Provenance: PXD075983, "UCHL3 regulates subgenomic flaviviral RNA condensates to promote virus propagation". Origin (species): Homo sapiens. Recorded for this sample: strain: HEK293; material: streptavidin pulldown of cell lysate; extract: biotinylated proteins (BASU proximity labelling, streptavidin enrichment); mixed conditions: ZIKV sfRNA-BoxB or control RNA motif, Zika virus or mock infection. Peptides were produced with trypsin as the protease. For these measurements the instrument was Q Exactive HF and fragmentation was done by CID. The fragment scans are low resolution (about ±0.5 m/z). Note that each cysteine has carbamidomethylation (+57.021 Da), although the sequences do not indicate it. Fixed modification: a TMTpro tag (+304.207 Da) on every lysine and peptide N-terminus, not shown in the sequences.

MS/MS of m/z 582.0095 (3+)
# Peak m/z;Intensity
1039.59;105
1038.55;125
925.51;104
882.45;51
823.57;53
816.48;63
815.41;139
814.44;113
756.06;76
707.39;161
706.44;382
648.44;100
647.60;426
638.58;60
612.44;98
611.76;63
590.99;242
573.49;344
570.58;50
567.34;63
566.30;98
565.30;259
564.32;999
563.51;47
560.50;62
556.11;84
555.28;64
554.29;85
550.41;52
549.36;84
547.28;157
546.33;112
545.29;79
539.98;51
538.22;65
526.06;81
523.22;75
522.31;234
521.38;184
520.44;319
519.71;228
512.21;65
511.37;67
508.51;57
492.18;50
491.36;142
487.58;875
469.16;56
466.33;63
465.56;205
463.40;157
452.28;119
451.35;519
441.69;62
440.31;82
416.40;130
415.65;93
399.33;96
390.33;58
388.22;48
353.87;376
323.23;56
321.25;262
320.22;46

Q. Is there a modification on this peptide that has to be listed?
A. No modifications to list.

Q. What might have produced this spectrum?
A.
- ESYLQIPSAK 98%

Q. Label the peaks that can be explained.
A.
ion	m/z
y4^2	353.87
b4^2	399.33
y1	451.35
y1 iso1	452.28
b5^2	463.40
b6^2	519.71
y2	522.31
y2 iso1	523.22
y8^2	612.44
b9^2	647.60
y4	706.44
y4 iso1	707.39
b5	925.51
b6	1038.55
b6 iso1	1039.59

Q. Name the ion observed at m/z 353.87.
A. Peak m/z 353.87 -> y4^2: the last 4 residues (PSAK), charge 2+.

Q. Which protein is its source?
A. Slit homolog 2 protein (SLIT2, O94813), residues 1168 to 1177.